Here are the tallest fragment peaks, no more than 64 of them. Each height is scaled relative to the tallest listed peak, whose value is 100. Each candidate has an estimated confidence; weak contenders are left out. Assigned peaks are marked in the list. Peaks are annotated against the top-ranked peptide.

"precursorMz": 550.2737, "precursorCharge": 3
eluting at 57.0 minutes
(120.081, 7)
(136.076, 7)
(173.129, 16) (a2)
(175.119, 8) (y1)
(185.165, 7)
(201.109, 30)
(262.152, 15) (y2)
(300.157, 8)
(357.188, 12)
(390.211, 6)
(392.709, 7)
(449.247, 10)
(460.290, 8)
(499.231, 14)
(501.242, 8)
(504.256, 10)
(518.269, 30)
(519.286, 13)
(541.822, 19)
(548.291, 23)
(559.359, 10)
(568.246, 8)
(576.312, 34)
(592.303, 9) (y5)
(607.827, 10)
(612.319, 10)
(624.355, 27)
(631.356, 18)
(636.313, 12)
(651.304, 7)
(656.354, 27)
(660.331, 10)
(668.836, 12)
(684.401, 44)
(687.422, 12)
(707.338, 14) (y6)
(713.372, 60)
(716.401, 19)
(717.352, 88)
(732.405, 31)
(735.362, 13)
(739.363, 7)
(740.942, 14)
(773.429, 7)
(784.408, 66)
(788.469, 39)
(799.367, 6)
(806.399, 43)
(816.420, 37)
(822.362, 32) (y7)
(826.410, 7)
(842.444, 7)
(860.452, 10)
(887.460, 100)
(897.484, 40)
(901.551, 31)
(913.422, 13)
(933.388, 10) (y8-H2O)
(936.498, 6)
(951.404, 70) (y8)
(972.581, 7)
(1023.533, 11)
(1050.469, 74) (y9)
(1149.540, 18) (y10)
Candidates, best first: {"TVVAEVVEDDSKDSR": "99%"}
Modified residues: none; Formula: C67H113N19O29; Monoisotopic mass: 1647.7952 Da; Precursor error: +2.5 ppm; Explained intensity: 19%; Cleavages seen: 8 of 14; Measured neutral mass: 1647.799 Da; Residues whose order the peaks leave open: T1-E5, S11-D13

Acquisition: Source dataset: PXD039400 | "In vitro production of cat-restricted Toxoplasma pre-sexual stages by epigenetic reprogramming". The study's record names Homo sapiens and Toxoplasma gondii RH. Experimental condition: strain: RH AP2XII-1 mAID / AP2XI-2 mAID; material: infected human foreskin fibroblast cells; genotype: AP2XII-1 and AP2XI-2 conditional double knockdown (auxin-inducible degron); treatment: indole-3-acetic acid (AP2 depletion); time: 48 h; medium: DMEM with 10% fetal bovine serum. The digest was prepared with trypsin. The data come from Q Exactive HF.